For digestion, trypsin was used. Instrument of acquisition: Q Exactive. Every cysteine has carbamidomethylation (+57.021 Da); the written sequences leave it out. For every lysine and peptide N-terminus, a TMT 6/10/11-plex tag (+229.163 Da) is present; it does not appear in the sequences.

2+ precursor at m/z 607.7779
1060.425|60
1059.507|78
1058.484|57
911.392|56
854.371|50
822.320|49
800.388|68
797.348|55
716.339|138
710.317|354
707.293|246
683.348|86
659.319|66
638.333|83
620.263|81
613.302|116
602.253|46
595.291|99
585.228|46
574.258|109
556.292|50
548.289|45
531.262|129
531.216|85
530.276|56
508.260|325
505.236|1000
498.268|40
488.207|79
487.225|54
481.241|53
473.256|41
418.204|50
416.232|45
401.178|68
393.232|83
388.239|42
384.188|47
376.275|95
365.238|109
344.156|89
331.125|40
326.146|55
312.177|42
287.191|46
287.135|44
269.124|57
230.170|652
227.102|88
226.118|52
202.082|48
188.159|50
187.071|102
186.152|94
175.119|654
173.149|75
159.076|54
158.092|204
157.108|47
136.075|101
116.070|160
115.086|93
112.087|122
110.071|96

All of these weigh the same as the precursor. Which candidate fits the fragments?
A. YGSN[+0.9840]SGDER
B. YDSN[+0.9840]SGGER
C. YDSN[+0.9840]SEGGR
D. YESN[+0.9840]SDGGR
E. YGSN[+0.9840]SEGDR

The answer is YDSN[+0.9840]SGGER, option B. How many b and y ions match? 4 for A, 13 for B, 11 for C, 3 for D and 3 for E.

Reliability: near certain, 99%
Fragment matches:
mz,ion
112.087,R-NH3 immonium
136.075,Y immonium
157.108,y1-H2O
158.092,y1-NH3
159.076,internal-GE-CO
175.119,y1
187.071,internal-GE
202.082,internal-SGG
230.170,whole tag
287.135,y2-NH3
331.125,internal-SGGE
344.156,y3-NH3
365.238,a1
393.232,b1
401.178,y4-NH3
418.204,y4
487.225,y5-H2O
488.207,y5-NH3
505.236,y5
508.260,b2
595.291,b3
602.253,y6-H2O
620.263,y6
707.293,y7
710.317,b4
797.348,b5
822.320,y8
854.371,b6
911.392,b7